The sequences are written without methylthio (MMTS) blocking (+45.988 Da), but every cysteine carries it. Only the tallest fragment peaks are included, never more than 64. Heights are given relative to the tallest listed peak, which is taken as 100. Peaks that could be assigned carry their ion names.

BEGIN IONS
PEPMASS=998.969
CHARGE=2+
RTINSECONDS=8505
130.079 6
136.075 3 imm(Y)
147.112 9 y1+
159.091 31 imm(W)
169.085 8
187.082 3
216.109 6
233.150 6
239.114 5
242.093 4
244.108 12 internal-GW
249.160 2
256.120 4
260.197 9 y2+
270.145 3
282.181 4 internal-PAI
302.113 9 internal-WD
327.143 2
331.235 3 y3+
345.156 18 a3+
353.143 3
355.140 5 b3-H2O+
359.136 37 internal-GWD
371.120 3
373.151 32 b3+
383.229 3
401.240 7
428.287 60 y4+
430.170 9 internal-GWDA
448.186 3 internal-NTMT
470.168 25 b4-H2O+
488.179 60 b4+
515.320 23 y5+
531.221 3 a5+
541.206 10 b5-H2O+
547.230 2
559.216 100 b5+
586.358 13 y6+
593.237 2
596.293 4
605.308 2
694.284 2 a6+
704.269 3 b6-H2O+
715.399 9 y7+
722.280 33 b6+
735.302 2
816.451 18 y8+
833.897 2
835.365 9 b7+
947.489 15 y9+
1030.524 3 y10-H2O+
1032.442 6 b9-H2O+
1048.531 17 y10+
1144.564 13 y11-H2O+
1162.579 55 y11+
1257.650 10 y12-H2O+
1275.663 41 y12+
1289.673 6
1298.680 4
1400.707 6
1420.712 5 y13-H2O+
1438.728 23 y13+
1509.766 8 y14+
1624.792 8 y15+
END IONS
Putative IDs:
1) [Acetyl]-SGWDAYINTMTEASPAIK, probability 99%
Formula: C88H133N21O30S; Calculated monoisotopic mass: 1995.9248 Da; Bond coverage: 15 of 17; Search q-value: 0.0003; Source protein: Profilin (HPBE_LOCUS5595, A0A183FG55); Taxon: Heligmosomoides polygyrus; Measured neutral mass: 1995.923 Da; Residues the ladder does not order: S1-W3

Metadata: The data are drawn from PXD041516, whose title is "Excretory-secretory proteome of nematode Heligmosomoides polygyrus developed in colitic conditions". Source species: Heligmosomoides polygyrus bakeri. Sample conditions: material: excretory-secretory products; time: L4 stage (6 days post infection). Protease used: trypsin. The mass spectrometer used for acquisition was LTQ Orbitrap Elite.